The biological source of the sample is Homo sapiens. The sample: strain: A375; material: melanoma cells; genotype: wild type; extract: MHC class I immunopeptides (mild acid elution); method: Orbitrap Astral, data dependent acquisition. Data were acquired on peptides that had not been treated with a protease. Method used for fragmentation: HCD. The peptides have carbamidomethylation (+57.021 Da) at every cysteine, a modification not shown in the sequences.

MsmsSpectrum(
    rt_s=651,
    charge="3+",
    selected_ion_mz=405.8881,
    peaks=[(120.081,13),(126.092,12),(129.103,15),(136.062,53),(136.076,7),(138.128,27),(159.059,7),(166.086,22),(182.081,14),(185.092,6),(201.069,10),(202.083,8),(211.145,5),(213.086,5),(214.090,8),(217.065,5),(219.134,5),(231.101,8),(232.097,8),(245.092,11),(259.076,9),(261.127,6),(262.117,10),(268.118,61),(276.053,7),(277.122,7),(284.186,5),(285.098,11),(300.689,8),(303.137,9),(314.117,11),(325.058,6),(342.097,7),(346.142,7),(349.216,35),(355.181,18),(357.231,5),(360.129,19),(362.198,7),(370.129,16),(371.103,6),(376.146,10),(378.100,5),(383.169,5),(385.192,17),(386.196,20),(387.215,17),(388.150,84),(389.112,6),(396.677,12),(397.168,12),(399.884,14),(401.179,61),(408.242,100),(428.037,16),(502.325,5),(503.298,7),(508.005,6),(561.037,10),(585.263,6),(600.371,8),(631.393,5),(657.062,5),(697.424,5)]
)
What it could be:
1. ERDPSKIKWG (prob. 90%)
Modifications: none; Backbone bonds with an ion: 4 of 9; Measured neutral mass: 1214.642 Da; Residues the ladder does not order: E1-D3, P4-S5, I7-K8, W9-G10
Annotation: 408.242 (y7++); 401.179 (b3); 399.884 (parent-H2O+++); 262.117 (y2); 503.298 (y4); 585.263 (b5); 631.393 (y5); 383.169 (b3-H2O)